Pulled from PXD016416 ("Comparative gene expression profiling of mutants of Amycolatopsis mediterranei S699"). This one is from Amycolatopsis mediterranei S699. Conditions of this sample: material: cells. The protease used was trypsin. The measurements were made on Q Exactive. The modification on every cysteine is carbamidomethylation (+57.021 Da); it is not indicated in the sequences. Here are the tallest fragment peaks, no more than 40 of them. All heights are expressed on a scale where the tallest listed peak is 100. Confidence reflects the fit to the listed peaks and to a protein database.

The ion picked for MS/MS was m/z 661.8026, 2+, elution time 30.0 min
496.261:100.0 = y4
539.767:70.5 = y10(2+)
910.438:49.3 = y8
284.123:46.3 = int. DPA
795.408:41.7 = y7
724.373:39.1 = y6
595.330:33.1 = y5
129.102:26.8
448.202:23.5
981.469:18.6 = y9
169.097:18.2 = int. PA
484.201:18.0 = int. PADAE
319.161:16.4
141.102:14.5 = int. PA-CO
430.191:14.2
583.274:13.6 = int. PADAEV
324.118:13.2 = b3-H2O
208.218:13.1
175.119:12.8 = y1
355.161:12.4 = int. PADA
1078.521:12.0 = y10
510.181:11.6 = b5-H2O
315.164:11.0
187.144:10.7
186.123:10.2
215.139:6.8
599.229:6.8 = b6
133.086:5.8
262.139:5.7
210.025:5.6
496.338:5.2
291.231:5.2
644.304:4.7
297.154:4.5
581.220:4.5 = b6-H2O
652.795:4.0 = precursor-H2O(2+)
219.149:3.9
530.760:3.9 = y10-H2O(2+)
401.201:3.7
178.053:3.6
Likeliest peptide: EDPADAEVPSHR
Conf.: 0.99
Modifications: none
Formula: C54H83N17O22
Explained intensity: 75%
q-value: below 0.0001
Order taken from the database: E1-D2, P9-H11